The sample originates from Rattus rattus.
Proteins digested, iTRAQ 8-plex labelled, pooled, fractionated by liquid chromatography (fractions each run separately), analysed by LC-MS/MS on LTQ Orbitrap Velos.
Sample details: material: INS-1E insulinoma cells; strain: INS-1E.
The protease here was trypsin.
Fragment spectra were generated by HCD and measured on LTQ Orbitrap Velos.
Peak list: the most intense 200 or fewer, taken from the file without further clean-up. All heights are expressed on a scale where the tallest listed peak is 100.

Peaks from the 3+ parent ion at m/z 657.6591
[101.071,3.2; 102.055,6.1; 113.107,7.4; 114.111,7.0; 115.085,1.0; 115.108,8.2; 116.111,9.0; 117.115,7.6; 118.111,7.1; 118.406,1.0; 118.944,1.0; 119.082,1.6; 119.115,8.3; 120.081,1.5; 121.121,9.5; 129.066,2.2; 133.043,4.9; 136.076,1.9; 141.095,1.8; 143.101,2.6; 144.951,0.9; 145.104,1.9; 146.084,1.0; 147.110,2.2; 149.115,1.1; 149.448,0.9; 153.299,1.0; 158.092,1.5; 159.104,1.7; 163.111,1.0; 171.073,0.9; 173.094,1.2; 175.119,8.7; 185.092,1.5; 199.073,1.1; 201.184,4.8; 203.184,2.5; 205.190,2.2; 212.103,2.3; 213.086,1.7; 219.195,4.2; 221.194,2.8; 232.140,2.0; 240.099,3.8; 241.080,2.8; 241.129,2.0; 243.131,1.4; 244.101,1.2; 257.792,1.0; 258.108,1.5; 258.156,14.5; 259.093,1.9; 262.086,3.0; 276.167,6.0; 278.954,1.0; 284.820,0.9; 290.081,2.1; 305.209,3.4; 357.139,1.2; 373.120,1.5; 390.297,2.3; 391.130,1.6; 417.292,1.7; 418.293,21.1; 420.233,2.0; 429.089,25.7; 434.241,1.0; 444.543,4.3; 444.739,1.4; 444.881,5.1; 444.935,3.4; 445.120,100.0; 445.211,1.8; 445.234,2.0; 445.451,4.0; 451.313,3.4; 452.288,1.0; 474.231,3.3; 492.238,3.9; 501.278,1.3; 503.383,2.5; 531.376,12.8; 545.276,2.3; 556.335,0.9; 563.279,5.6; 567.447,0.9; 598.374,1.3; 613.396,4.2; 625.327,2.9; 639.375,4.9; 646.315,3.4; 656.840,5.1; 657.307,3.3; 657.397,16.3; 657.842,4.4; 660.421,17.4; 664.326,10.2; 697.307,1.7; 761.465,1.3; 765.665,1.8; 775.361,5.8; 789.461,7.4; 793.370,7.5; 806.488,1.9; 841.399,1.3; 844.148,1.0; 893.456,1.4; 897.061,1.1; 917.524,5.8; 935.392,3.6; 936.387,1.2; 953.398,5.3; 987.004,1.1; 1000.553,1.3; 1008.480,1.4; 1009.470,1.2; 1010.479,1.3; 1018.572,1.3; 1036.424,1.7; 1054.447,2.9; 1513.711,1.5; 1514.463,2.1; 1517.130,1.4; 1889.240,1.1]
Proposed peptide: (itraq8)-LLEEQTC(cam)ETASETR
Match probability: 0.99
Elemental formula: C73[13C]7H135N22[15N]O32S
Theoretical neutral mass: 1969.9569 Da
Share of listed intensity explained: 44%
Backbone bonds with an ion: 12 of 13
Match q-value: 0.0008
Protein: A-kinase anchor protein 8 (Akap8, Q63014)
Observed mass: 1969.955 Da
Marked peaks:
m/z 175.119: y1+
m/z 276.167: y2+
m/z 492.238: y4+
m/z 563.279: y5+
m/z 664.326: y6+
m/z 793.370: y7+
m/z 953.398: y8+
m/z 1054.447: y9+
m/z 418.293: b1+
m/z 531.376: b2+
m/z 660.421: b3+
m/z 789.461: b4+
m/z 917.524: b5+
m/z 1018.572: b6+
m/z 158.092: y1-NH3+
m/z 258.156: y2-H2O+
m/z 474.231: y4-H2O+
m/z 646.315: y6-H2O+
m/z 775.361: y7-H2O+
m/z 935.392: y8-H2O+
m/z 1036.424: y9-H2O+
m/z 1000.553: b6-H2O+
m/z 390.297: a1+
m/z 503.383: a2+
m/z 761.465: a4+
m/z 373.120: int TC(cam)E-H2O
m/z 391.130: int TC(cam)E
m/z 101.071: immonium Q
m/z 102.055: immonium E
m/z 133.043: immonium C(cam)
m/z 305.209: whole tag
m/z 113.107: reporter
m/z 114.111: reporter
m/z 115.108: reporter
m/z 116.111: reporter
m/z 117.115: reporter
m/z 118.111: reporter
m/z 119.115: reporter
m/z 121.121: reporter
m/z 936.387: y8-H2O+ M+1